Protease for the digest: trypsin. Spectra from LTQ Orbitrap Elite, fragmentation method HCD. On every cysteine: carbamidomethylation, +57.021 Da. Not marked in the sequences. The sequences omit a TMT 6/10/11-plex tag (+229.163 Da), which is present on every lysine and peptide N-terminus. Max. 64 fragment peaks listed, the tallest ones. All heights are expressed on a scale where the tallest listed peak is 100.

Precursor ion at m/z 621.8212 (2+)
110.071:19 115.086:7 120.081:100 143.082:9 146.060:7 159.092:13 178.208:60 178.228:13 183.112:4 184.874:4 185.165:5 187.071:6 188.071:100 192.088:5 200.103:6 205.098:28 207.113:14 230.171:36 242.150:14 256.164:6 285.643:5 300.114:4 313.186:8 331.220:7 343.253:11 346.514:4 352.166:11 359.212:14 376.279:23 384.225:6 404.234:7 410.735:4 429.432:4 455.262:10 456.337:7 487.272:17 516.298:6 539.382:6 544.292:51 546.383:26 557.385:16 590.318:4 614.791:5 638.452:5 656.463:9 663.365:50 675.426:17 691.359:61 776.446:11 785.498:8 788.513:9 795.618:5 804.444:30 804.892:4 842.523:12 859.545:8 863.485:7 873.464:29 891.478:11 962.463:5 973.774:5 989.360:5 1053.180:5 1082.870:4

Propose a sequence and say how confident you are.
EQGFLSFW 99%

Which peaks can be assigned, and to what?
120.081 = immonium F, 159.092 = immonium W, 205.098 = y1, 230.171 = whole tag, 331.220 = a1, 352.166 = y2, 359.212 = b1, 487.272 = b2, 516.298 = a3, 544.292 = b3, 663.365 = a4, 691.359 = b4, 776.446 = a5, 804.444 = b5, 863.485 = a6, 873.464 = b6-H2O, 891.478 = b6

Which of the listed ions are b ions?
b1, b2, b3, b4, b5 and b6.

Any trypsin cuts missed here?
No missed sites.